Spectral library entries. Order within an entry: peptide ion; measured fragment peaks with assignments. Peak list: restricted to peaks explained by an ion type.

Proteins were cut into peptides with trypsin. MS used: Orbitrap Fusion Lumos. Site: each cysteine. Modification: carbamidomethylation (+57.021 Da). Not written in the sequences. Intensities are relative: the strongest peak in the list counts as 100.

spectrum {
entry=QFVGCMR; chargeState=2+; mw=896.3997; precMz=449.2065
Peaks
[101.070,4] "a1"
[104.053,2] "Imm-M"
[112.086,2] "Imm-R-NH3"
[120.080,12] "Imm-F"
[133.043,2] "Imm-C(cam)"
[158.092,4] "y1-NH3"
[175.119,18] "y1"
[218.058,4] "int GC"
[248.138,12] "a2"
[258.122,18] "b2-H2O"
[276.132,4] "b2"
[289.132,5] "y2-NH3"
[306.158,5] "y2"
[317.127,3] "int VGC"
[357.192,4] "b3-H2O"
[466.188,11] "y3"
[506.180,4] "y4-NH3"
[523.210,100] "y4"
[605.253,9] "y5-NH3"
[622.278,89] "y5"
[769.349,9] "y6"
}
Chance of being right: 0.99

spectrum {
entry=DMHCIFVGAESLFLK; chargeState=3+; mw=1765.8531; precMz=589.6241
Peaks
[101.071,8] "int GA-CO"
[102.055,5] "Imm-E"
[104.053,6] "Imm-M"
[110.071,9] "Imm-H"
[120.081,72] "Imm-F"
[129.066,7] "int GA"
[129.102,5] "y1-H2O"
[130.086,5] "y1-NH3"
[147.113,10] "y1"
[201.087,4] "int AE"
[201.123,5] "int SL"
[219.149,9] "int FV-CO"
[247.144,4] "int FV"
[260.196,14] "y2"
[261.159,4] "int IF"
[298.097,5] "int HC"
[348.192,9] "int SLF"
[384.133,18] "b3"
[407.264,24] "y3"
[477.234,4] "int ESLF"
[516.167,6] "a4"
[520.351,5] "y4"
[544.164,49] "b4"
[607.382,32] "y5"
[629.252,40] "a5"
[657.247,70] "b5"
[718.406,6] "y6-H2O"
[736.424,32] "y6"
[776.319,32] "a6"
[804.314,59] "b6"
[807.457,18] "y7"
[864.481,100] "y8"
[903.385,8] "b7"
[960.405,10] "b8"
[963.545,15] "y9"
}
Chance of being right: 0.99